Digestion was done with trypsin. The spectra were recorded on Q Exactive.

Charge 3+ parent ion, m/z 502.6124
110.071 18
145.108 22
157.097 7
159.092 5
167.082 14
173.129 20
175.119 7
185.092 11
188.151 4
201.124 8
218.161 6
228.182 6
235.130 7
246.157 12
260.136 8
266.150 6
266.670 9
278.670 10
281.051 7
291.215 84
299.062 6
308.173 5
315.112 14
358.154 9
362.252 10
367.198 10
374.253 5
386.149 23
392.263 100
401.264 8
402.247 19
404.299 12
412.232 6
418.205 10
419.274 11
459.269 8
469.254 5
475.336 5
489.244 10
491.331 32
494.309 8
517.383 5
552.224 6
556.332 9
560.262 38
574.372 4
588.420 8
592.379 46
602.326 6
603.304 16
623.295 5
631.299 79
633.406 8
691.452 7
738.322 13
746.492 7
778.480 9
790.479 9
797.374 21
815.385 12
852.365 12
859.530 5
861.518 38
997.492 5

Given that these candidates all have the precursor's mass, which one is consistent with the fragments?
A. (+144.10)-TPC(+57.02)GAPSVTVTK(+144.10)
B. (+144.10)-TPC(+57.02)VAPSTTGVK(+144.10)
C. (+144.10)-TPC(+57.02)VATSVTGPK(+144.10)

Choice A, (+144.10)-TPC(+57.02)GAPSVTVTK(+144.10). The matched b and y ions number 10 for A, 2 for B and 2 for C.

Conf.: 99%
Peak identities: 291.215 = y(1); 392.263 = y(2); 491.331 = y(3); 592.379 = y(4); 691.452 = y(5); 778.480 = y(6); 246.157 = b(1); 560.262 = b(4); 631.299 = b(5); 815.385 = b(7); 374.253 = y(2)-H2O; 574.372 = y(4)-H2O; 797.374 = b(7)-H2O; 997.492 = b(9)-H2O; 218.161 = a(1); 603.304 = a(5); 157.097 = int PS-CO; 167.082 = int PS-H2O; 173.129 = int VT-CO; 185.092 = int PS; 201.124 = int VT; 315.112 = int PC(+57.02)G; 386.149 = int PC(+57.02)GA; 145.108 = cleaved tag